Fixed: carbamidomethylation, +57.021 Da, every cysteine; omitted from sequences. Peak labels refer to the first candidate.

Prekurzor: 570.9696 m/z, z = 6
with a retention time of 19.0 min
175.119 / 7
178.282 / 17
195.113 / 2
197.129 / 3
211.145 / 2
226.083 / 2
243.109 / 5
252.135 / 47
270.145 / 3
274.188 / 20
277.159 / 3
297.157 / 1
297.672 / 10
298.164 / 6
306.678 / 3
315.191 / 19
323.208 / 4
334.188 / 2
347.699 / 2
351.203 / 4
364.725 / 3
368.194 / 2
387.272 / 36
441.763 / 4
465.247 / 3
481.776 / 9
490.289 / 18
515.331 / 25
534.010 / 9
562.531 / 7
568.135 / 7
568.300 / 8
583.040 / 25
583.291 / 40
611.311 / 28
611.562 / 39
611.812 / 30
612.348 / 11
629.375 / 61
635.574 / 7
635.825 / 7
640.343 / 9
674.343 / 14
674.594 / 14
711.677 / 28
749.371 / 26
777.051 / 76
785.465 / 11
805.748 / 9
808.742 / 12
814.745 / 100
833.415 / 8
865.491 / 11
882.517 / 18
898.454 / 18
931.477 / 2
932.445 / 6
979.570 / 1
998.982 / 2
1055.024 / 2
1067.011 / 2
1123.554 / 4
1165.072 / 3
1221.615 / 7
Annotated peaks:
175.12: y1 +R
274.19: y2 +V
387.27: y3 +L
515.33: y4 +Q
629.38: y5 +N
315.19: y5++
364.73: y6++ +V
785.47: y7 +G
882.52: y8 +P
441.76: y8++
979.57: y9 +P
490.29: y9++
197.13: b2 +VP
334.19: b3 +H
1165.07: b22++
777.05: b22+++
1221.62: b23++ +L
814.75: b23+++
898.45: b26+++ +PPG
931.48: b27+++ +V
612.35: y5-NH3
306.68: y5-NH3++
865.49: y8-NH3
481.78: y9-NH3++
568.14: precursor-NH3^6
195.11: PP internal
211.15: LP internal
243.11: NQ internal
252.14: PPG internal
351.20: PPGV internal
368.19: PGVN internal
465.25: IHDV internal
568.30: precursor-NH3^6 isotope
Peptide: VPHGGGGIIHDVKVFNREDGDELPPGVNQLVR, probable
PTMs: none
Observed mass: 3419.774 Da

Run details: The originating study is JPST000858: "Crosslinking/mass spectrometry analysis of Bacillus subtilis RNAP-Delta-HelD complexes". Crosslinking mass spectrometry was used to probe how binding of the delta subunit and HelD reshapes Bacillus subtilis RNA polymerase. RNAP purified from a helD/rpoE deletion strain was assembled alone, with delta, with HelD, or with both. Each complex was crosslinked with sulfo-SDA and analysed unfractionated and as size-exclusion fractions enriched for crosslinked peptides. Sample details: organism: Bacillus subtilis; material: purified RNA polymerase complex; genotype: RNAP from helD and rpoE (delta) deletion strain; treatment: delta and HelD added; extract: SEC-enriched crosslinked peptides; fraction: SEC fraction 5. Digestion enzyme: trypsin. Tandem mass spectra were obtained on Orbitrap Fusion Lumos.